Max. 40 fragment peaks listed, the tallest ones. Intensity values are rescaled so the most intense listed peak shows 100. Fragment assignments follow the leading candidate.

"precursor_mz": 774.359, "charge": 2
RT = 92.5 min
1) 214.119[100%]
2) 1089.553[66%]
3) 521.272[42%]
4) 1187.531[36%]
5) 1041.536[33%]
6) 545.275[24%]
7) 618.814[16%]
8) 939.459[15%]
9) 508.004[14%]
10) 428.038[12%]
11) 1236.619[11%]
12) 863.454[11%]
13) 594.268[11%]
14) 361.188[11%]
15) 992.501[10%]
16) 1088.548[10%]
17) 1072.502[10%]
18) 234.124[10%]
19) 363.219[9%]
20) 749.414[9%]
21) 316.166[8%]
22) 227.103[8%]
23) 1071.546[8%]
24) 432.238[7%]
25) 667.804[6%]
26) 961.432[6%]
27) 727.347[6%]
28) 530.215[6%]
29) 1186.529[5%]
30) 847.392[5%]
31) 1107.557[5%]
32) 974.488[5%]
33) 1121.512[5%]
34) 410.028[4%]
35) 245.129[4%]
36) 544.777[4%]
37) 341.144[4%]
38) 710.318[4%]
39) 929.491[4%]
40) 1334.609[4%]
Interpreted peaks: b2 214.119, int PE 227.103, int FP 245.129, int PEN 341.144, b3 361.188, y3 363.219, y4-H3PO4 432.238, y4 530.215, y10++ 594.268, y11-H3PO4++ 618.814, y11++ 667.804, y7-H3PO4 749.414, y7 847.392, y8-H3PO4 863.454, y8 961.432, y9-H3PO4 992.501, y10-H3PO4 1089.553, y10 1187.531, y11-H3PO4 1236.619, y11 1334.609
Possible identities: {"VNFPENGFLS(ph)PDK(+4)": "99%"}
Bond coverage: 6 of 12 | Protein match: DnaJ homolog subfamily A member 1 (DNAJA1, P31689) | Residues: 326-338 | Protein's organism: Homo sapiens | Neutral mass: 1546.703 Da

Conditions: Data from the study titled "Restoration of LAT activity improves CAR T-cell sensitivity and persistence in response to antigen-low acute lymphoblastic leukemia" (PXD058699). The sample derives from Homo sapiens. Recorded for this sample: strain: Jurkat (CD22BBz CAR clone) co-incubated with NALM6; material: cells; time: 15 min co-incubation; extract: phosphopeptides (TiO2 and Fe-NTA enrichment); fraction: high pH fraction 6. Protein cleavage by trypsin. For these measurements the instrument was Q Exactive HF-X and fragmentation was done by HCD.